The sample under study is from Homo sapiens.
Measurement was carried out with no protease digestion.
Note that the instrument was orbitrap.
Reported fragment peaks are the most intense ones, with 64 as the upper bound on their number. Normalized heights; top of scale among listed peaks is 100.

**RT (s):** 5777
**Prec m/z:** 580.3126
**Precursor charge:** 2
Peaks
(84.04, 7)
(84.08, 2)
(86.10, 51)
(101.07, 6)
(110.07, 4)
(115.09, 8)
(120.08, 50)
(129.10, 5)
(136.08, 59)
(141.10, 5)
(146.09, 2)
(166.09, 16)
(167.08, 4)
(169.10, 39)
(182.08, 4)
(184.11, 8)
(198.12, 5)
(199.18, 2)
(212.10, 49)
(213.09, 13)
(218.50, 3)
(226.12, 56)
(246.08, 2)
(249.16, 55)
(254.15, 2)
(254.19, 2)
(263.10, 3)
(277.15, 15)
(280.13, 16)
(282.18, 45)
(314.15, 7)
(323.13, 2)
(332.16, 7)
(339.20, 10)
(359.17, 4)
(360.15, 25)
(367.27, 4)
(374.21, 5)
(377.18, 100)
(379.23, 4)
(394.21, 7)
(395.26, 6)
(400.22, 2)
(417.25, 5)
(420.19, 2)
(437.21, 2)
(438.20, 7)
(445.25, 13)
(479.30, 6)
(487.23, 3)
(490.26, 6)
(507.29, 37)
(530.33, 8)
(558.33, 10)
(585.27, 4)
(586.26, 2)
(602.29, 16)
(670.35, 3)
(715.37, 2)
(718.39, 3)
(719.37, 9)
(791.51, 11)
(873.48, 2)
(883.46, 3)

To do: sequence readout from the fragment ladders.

The precursor appears at m/z 580.3126 with charge 2+; its neutral mass is 1158.611 Da.

Take water plus a proton (19.018) as the start and read the y series from the C-terminus:
y1 166.09: +147.07 = F
y2 280.13: +114.04 = N
y3 377.18: +97.05 = P
y5 602.29: +225.11 = maybe P + Q; order not shown
y6 715.37: +113.08 = L/I
y8 883.46: +168.09 = maybe A + P; order not shown
Between the last y ion and the whole peptide (MH+): 276.16 = maybe L/I + Y; order not shown

b series read N-terminus first; origin at a proton (1.007):
b2 277.15: +276.14 = maybe L/I + Y; order not shown
b3 374.21: +97.06 = P
b4 445.25: +71.04 = A
b5 558.33: +113.08 = L/I

Result: <276.14>PAL<225.11>PNF, incomplete where a mass is shown. L = Leu or Ile.

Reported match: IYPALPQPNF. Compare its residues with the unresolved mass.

276.14: IY, 276.147 by calculation
225.11: PQ, 225.111 by calculation
Calculated mass 1158.607 Da; observed 1158.611 Da.

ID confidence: high, 99%
Interpreted peaks:
mz,ion
166.09,y1
280.13,y2
377.18,y3
602.29,y5
715.37,y6
883.46,y8
277.15,b2
374.21,b3
445.25,b4
558.33,b5
263.10,y2-NH3
359.17,y3-H2O
360.15,y3-NH3
487.23,y4-H2O
585.27,y5-NH3
249.16,a2
530.33,a5
141.10,int PA-CO
169.10,int PA
184.11,int PN-CO
198.12,int PQ-CO
212.10,int PN
226.12,int PQ
282.18,int PAL
332.16,int YPA
339.20,int LPQ
379.23,int PALP
437.21,int PQPN
507.29,int PALPQ
84.04,imm(Q-NH3)
86.10,imm(L/I)
101.07,imm(Q)
120.08,imm(F)
136.08,imm(Y)